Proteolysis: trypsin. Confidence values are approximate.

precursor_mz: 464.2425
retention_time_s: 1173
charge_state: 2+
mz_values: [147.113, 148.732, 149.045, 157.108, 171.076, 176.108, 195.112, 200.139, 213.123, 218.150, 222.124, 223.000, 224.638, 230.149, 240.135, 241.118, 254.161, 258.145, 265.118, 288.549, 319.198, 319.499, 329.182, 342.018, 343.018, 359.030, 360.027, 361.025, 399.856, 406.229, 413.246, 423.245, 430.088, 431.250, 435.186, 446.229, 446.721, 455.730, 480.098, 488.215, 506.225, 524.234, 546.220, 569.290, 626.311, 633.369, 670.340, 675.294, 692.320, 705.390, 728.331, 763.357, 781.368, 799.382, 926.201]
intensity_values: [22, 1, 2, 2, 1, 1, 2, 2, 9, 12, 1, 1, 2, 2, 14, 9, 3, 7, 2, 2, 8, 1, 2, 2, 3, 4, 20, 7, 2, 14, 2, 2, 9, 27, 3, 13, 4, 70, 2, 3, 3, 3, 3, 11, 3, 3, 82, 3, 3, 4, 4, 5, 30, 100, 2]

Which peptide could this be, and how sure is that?
KETYSTAK (0.99)

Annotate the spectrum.
  147.11 y1
  200.14 y2-H2O
  218.15 y2
  230.15 a2
  240.14 b2-H2O
  241.12 b2-NH3
  258.15 b2
  265.12 internal-TY
  319.20 y3
  406.23 y4
  455.73 p-NH3++
  569.29 y5
  670.34 y6
  692.32 b6-H2O
  763.36 b7-H2O
  781.37 b7
  799.38 y7

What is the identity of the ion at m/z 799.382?
Identity of m/z 799.382: y7 - the last 7 residues (ETYSTAK), charge 1+.

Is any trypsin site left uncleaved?
Missed cleavages: 1; C-terminal to K1.

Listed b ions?
b2 and b7.